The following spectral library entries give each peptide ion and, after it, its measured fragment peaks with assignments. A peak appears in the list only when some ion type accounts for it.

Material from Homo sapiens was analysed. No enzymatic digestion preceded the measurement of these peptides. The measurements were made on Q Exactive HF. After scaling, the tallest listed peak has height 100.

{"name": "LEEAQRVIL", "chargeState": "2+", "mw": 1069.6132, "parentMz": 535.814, "peak_mz": [86.097, 102.055, 132.102, 215.139, 243.134, 526.815, 628.411, 699.450, 826.440, 828.492, 939.515, 957.538], "RelativeIntensity": [100, 6, 16, 52, 32, 4, 6, 27, 18, 96, 6, 24], "annotation": ["imm(L/I)", "imm(E)", "y1", "a2", "b2", "parent-H2O^2+", "y5", "y6", "b7", "y7", "b8", "y8"]}
Confidence in the match: very high